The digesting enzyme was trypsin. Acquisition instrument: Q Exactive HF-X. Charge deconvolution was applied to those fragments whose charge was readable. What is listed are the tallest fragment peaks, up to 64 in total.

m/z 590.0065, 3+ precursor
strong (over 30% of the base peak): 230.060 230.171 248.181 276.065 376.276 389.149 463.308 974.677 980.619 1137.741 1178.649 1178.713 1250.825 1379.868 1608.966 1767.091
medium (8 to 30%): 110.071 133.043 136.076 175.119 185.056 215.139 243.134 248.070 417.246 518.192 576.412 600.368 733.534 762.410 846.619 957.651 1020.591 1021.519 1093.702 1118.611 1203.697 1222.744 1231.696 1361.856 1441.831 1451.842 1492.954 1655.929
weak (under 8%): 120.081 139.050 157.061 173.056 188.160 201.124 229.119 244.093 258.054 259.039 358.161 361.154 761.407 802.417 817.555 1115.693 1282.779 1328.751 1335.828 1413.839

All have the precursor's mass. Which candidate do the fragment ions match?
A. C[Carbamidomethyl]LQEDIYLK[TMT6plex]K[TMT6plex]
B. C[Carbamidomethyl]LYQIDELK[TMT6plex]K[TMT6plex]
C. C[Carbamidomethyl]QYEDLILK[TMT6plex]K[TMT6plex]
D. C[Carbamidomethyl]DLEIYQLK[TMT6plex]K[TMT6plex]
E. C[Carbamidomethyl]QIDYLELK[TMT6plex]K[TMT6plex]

D: C[Carbamidomethyl]DLEIYQLK[TMT6plex]K[TMT6plex].

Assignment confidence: 0.99
Matched peaks: 1137.741 (y5), 276.065 (b2), 230.171 (whole tag), 1250.825 (y6), 376.276 (y1), 1379.868 (y7), 389.149 (b3), 974.677 (y4), 733.534 (y2), 133.043 (a1), 846.619 (y3), 243.134 (int LE), 136.076 (imm Y), 1492.954 (y8), 248.070 (a2), 518.192 (b4), 1361.856 (y7-H2O), 215.139 (int LE-CO), 957.651 (y4-NH3), 358.161 (int DLE), 361.154 (a3), 229.119 (int DL), 201.124 (int DL-CO), 258.054 (b2-H2O)